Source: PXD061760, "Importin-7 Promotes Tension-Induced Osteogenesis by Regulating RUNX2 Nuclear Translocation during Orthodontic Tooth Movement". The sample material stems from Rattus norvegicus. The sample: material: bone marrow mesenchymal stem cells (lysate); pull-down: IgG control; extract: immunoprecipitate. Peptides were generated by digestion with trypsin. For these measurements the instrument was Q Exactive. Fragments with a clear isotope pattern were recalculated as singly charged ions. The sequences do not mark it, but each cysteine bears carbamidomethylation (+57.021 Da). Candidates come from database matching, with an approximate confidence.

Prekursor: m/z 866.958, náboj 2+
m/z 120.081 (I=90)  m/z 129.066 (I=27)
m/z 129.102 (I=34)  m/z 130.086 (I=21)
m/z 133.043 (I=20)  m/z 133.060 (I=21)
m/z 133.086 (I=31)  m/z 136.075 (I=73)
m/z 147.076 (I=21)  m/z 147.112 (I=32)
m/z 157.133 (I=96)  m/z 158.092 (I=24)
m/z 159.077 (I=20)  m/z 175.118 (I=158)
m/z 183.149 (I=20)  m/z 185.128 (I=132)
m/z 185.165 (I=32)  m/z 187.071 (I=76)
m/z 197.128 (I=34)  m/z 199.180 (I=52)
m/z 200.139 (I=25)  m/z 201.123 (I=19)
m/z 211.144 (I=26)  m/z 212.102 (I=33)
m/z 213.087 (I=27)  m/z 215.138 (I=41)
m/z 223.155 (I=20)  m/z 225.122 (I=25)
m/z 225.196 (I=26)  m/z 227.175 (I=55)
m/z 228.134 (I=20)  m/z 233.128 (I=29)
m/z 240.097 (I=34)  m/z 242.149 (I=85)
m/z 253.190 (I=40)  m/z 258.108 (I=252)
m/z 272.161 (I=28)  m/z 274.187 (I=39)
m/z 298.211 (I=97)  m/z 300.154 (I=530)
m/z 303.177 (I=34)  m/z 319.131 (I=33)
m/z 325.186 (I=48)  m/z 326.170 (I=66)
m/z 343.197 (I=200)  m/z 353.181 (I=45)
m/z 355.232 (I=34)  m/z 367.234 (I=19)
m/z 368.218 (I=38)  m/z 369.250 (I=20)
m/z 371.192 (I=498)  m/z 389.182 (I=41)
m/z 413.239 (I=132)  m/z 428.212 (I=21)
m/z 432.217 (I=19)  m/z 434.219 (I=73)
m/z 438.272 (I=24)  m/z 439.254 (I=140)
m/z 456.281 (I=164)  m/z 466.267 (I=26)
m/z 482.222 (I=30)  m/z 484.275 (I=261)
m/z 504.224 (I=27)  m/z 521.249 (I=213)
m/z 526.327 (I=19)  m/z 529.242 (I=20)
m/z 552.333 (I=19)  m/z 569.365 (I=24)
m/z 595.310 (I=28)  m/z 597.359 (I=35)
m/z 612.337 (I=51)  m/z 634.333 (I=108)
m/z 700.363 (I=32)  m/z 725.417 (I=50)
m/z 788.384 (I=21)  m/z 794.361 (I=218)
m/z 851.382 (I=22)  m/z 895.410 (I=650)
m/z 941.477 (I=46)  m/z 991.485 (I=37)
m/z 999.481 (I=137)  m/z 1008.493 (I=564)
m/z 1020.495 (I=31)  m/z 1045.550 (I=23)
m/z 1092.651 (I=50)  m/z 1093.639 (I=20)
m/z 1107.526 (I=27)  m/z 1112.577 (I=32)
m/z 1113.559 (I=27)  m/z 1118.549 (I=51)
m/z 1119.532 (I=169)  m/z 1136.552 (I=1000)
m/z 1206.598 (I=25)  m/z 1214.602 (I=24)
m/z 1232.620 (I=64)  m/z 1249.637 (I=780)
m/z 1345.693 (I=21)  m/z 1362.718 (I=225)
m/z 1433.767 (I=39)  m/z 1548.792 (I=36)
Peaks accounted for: 175.118 [y1+], 274.187 [y2+], 434.219 [y3+], 521.249 [y4+], 634.333 [y5+], 794.361 [y6+], 895.410 [y7+], 1008.493 [y8+], 1136.552 [y9+], 1249.637 [y10+], 1362.718 [y11+], 1433.767 [y12+], 1548.792 [y13+], 185.128 [b2+], 300.154 [b3+], 371.192 [b4+], 484.275 [b5+], 597.359 [b6+], 725.417 [b7+], 158.092 [y1-NH3+], 504.224 [y4-NH3+], 1118.549 [y9-H2O+], 1119.532 [y9-NH3+], 1232.620 [y10-NH3+], 1345.693 [y11-NH3+], 353.181 [b4-H2O+], 466.267 [b5-H2O+], 157.133 [a2+], 272.161 [a3+], 343.197 [a4+], 456.281 [a5+], 569.365 [a6+], 159.077 [internal AD-CO], 187.071 [internal AD], 197.128 [internal LT-H2O], 199.180 [internal LL-CO], 201.123 [internal IS], 215.138 [internal LT], 227.175 [internal LL], 242.149 [internal LQ], 258.108 [internal ADA], 298.211 [internal ALL], 355.232 [internal LLQ], 413.239 [internal DALL], 133.043 [imm C(cam)]
Best match: IADALLQLTCISCVR
How sure: 99%
Next best: none found
Mods: only the fixed ones
Chemical formula: C73H129N21O23S2
Theoretical neutral mass: 1731.9012 Da
Explained intensity: 79%
Bonds covered: 13 of 14